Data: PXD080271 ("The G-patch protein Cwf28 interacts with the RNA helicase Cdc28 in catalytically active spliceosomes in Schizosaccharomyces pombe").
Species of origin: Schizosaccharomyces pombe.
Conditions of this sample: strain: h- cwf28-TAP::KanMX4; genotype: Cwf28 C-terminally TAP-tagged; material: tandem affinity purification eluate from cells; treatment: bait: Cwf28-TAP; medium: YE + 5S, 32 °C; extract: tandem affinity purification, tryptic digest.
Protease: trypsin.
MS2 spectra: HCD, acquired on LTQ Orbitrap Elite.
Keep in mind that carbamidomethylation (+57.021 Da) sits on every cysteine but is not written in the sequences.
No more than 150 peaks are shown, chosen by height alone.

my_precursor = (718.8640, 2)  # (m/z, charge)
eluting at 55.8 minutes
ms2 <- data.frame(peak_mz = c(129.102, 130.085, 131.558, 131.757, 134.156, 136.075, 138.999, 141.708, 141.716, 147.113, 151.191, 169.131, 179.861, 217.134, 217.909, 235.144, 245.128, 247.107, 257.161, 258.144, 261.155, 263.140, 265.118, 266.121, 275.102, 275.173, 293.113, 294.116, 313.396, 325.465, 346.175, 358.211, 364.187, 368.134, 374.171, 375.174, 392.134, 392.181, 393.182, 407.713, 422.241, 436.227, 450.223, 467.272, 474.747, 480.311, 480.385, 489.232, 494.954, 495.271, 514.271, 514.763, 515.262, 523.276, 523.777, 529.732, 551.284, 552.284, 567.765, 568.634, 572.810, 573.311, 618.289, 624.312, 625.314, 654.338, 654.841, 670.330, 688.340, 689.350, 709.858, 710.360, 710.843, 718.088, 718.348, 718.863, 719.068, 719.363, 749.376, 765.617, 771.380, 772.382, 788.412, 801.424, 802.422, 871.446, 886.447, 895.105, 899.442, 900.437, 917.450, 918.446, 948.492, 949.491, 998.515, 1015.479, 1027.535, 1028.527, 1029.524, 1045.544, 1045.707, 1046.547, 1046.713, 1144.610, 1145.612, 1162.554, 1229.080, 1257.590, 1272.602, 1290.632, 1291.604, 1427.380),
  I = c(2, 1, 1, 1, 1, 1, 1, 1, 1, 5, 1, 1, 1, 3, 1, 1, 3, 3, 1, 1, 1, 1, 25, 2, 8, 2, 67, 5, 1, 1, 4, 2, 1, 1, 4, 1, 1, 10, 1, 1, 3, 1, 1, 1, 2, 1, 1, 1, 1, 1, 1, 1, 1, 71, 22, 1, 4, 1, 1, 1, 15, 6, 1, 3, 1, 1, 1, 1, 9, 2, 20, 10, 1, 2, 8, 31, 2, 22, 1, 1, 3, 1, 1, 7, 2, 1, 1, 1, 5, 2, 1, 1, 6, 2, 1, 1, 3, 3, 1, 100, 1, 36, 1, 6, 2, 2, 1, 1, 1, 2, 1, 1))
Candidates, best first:
1. EYVPFLHEFQK (99%)
Modifications: none
Monoisotopic mass: 1435.7136 Da
Error: -0.1 ppm
Matched intensity: 92%
Bonds covered: 10 of 10
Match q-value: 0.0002
Species: Schizosaccharomyces pombe
Residues whose order the peaks leave open: none
What each peak is: 147.113 -> y1 +K | 275.173 -> y2 +Q | 422.241 -> y3 +F | 551.284 -> y4 +E | 688.340 -> y5 +H | 801.424 -> y6 +L | 948.492 -> y7 +F | 474.747 -> y7++ | 1045.544 -> y8 +P | 523.276 -> y8++ | 1144.610 -> y9 +V | 572.810 -> y9++ | 654.338 -> y10++ +Y | 293.113 -> b2 +EY | 392.181 -> b3 +V | 489.232 -> b4 +P | 886.447 -> b7 +FLH | 1015.479 -> b8 +E | 1162.554 -> b9 +F | 129.102 -> y1-H2O | 130.085 -> y1-NH3 | 257.161 -> y2-H2O | 258.144 -> y2-NH3 | 670.330 -> y5-H2O | 1027.535 -> y8-H2O | 1028.527 -> y8-NH3 | 514.271 -> y8-H2O++ | 514.763 -> y8-NH3++ | 275.102 -> b2-H2O | 374.171 -> b3-H2O | 618.289 -> b5-H2O | 1272.602 -> b10-H2O | 265.118 -> a2 | 364.187 -> a3 | 709.858 -> parent-H2O++ | 718.863 -> parent++ | 217.134 -> PF-CO internal | 235.144 -> YV-CO internal | 245.128 -> PF internal | 263.140 -> YV internal | 358.211 -> PFL internal | 495.271 -> PFLH internal | 624.312 -> PFLHE internal | 771.380 -> PFLHEF internal | 136.075 -> Y immonium | 266.121 -> a2 13C | 294.116 -> b2 13C | 375.174 -> b3-H2O 13C | 393.182 -> b3 13C | 515.262 -> y8-NH3++ 13C | 523.777 -> y8++ 13C | 552.284 -> y4 13C | 573.311 -> y9++ 13C | 625.314 -> PFLHE internal 13C | 654.841 -> y10++ 13C | 689.350 -> y5 13C | 710.360 -> parent-H2O++ 13C | 719.363 -> parent++ 13C | 772.382 -> PFLHEF internal 13C | 802.422 -> y6 13C | 949.491 -> y7 13C | 1029.524 -> y8-NH3 13C | 1046.547 -> y8 13C | 1145.612 -> y9 13C